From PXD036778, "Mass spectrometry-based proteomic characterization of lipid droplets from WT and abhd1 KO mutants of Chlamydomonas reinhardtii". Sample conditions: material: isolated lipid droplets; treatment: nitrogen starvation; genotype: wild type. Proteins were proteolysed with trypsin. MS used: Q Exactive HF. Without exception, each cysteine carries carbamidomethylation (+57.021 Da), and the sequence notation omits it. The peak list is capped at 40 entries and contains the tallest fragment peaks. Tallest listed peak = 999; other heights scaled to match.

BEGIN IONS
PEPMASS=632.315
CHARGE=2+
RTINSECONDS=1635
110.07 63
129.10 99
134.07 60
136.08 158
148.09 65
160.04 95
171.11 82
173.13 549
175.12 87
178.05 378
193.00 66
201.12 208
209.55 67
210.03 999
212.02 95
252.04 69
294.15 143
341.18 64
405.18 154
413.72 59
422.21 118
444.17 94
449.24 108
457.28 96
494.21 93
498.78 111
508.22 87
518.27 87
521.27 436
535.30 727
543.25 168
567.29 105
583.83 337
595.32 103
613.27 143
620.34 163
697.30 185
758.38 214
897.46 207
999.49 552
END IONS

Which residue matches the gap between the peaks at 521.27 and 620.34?
Peak-to-peak difference 99.07; matches valine (V), residue mass 99.07.

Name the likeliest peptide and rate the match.
* TVAENEVVQM[+15.9949]K: 99%

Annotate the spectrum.
129.10 → y1-H2O
173.13 → a2
201.12 → b2
294.15 → y2
405.18 → y3-NH3
422.21 → y3
444.17 → int AENE
457.28 → y4-CH4SO
521.27 → y4
620.34 → y5

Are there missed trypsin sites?
No.

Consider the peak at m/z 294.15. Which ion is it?
m/z 294.15 is due to y2, that is, the last 2 residues (MK), charge 1+.